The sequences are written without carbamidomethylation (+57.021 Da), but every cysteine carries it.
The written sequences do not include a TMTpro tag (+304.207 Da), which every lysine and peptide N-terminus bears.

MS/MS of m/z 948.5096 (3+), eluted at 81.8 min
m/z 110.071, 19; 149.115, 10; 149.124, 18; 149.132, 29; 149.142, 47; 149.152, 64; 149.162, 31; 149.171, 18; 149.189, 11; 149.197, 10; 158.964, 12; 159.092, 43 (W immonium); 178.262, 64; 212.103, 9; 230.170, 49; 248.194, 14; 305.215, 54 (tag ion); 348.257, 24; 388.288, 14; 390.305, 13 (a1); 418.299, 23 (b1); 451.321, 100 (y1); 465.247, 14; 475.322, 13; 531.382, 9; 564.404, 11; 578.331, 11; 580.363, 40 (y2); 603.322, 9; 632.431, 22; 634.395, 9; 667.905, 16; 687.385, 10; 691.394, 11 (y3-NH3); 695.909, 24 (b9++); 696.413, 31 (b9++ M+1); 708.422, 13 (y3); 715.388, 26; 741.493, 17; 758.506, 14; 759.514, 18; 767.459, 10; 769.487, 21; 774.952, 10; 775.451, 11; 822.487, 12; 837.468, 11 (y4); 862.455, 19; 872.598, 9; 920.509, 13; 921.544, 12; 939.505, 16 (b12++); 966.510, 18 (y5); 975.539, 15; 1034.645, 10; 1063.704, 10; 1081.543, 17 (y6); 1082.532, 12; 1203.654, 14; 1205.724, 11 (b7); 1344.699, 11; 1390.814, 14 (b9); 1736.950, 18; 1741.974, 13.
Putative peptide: LRQYLLNQGWWDEEQEK
Confidence: 99%
Mods: only the fixed ones
Calculated mass: 2842.4899 Da
Precursor error: +6.0 ppm
Backbone bonds with an ion: 9 of 16
From protein: 2-oxoisovalerate dehydrogenase subunit alpha, mitochondrial (Bckdha, P50136)
Position in protein: 361-377
Protein's organism: Mus musculus
Precursor neutral mass: 2842.507 Da
Order not fixed by the main ion series: R2-N7, Q8-G9

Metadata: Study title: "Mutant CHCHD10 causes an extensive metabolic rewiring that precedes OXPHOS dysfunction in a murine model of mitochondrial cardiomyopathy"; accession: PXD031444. The sample under study is from Mus musculus. The sample: material: heart. Protein cleavage by trypsin. Acquisition details: instrument Orbitrap Fusion Lumos, fragmentation HCD.